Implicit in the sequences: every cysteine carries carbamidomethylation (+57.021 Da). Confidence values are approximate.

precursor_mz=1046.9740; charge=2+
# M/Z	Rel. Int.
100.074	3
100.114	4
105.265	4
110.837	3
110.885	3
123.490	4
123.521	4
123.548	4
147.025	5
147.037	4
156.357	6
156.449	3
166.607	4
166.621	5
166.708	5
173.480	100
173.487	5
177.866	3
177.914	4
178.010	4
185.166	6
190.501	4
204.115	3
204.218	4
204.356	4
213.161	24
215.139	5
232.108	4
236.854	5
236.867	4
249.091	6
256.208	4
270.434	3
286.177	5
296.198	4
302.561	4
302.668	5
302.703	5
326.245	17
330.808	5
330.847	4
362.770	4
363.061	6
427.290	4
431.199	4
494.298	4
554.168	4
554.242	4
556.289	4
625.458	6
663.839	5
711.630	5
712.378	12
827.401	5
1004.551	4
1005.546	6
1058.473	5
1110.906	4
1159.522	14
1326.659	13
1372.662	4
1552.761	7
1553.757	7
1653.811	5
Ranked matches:
#1 M(+15.99)TTVEGLWTCADGVGASGHK (90%)
Calculated monoisotopic mass: 2091.9354 Da
Share of listed intensity explained: 12%
Bonds covered: 6 of 19
Protein match: Adenylyl-sulphate reductase, alpha subunit (aprA, Q72DT2)
Residues: 451-470
Precursor neutral mass: 2091.933 Da
What each peak is: {"b2": 249.09, "b4-H2O": 431.20, "y6": 556.29, "y8": 712.38, "y9": 827.40, "y11": 1058.47, "y12": 1159.52}

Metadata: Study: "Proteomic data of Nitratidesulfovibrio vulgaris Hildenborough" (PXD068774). The sample analysed here came from Nitratidesulfovibrio vulgaris str. Hildenborough. Sample details: strain: Hildenborough DSM 644; material: whole cell pellet; treatment: no sulfamethoxazole; dose: 0 µM; medium: hydrogen, acetate, sulfate; time: day 31, late stationary phase; extract: tryptic digest of crude extract. The digest was prepared with trypsin. Instrument = Orbitrap Fusion; fragmentation = HCD.